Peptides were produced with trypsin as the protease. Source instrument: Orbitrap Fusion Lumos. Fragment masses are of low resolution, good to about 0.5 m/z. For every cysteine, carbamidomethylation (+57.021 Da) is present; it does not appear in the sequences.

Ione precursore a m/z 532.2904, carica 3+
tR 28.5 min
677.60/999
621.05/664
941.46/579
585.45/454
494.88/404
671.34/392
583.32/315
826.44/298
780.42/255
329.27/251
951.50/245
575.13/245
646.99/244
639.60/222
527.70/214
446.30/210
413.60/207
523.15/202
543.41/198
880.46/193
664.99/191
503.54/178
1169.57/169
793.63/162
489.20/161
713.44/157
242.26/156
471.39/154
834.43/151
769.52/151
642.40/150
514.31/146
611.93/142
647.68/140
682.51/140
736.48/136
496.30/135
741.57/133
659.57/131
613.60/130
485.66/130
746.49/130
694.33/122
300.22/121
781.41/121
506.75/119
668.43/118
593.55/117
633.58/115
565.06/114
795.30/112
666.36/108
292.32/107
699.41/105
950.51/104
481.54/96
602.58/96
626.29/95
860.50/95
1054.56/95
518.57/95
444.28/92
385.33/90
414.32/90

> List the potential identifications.
LKLADIDGSVHAAER
Estimated confidence: 99%

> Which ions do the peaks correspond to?
y4 at 446.30 | y5 at 583.32 | y5++ at 292.32 | y6 at 682.51 | y9 at 941.46 | y9++ at 471.39 | y10 at 1054.56 | y10++ at 527.70 | y11 at 1169.57 | y11++ at 585.45 | y12++ at 621.05 | y13++ at 677.60 | y14++ at 741.57 | y14+++ at 494.88 | b2 at 242.26 | b10++ at 506.75 | y7++ or b7++ at 385.33 | b7 or y7 at 769.52 | y8 or b8 at 826.44

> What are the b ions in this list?
b2 and b10.

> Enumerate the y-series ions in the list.
y4, y5, y6, y9, y10, y11, y12, y13 and y14.

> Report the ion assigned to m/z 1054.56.
m/z 1054.56 corresponds to y10, i.e. the last 10 residues (IDGSVHAAER), charge 1+.

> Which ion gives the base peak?
That peak, m/z 677.60, is y13++: the last 13 residues (LADIDGSVHAAER), charge 2+.